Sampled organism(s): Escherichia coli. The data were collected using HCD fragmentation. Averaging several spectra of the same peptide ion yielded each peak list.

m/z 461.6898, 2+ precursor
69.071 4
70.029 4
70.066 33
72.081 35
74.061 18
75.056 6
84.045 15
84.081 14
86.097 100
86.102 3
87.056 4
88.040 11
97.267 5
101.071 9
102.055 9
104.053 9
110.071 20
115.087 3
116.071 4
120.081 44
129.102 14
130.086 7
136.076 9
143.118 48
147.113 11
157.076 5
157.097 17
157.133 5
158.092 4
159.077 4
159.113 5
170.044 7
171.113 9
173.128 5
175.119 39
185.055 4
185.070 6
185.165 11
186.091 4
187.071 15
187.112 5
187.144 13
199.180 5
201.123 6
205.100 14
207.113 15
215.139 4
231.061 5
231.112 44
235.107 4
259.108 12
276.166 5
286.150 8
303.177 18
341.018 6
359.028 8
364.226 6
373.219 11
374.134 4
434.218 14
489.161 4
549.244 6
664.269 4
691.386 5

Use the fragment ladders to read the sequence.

The precursor has m/z 461.6898 and charge 2+, which gives a neutral mass of 921.365 Da.

Reading from the C-terminal end, the y series starts at water plus a proton (19.018):
y1 175.119: +156.101 = R
y2 303.177: +128.058 = Q
y3 434.218: +131.041 = M
y4 549.244: +115.026 = D
y5 664.269: +115.025 = D
MH+ minus the last y ion: 258.10 = maybe E + E

The b series goes from the N-terminus, and its starting value is a proton (1.007):
b2 259.108: +258.101 = maybe E + E
b3 374.134: +115.026 = D
b4 489.161: +115.027 = D
Taking water and the last b ion from MH+ leaves 415.20 = an open gap

Together the steps give <gap 258.101>DDMQR, with each open stretch written as its mass.

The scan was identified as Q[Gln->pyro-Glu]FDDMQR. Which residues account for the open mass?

Q[Gln->pyro-Glu]F weighs 258.100, for the gap of 258.101.
Total: 921.365 Da calculated, 921.365 Da from the precursor.

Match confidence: firm, 99%
Labelled peaks:
a1 84.045
imm D 88.040
imm Q 101.071
imm M 104.053
imm F 120.081
y1-NH3 158.092
y1 175.119
a2 231.112
b2 259.108
y2-NH3 286.150
y2 303.177
b3 374.134
y3 434.218
b4 489.161
y4 549.244
y5 664.269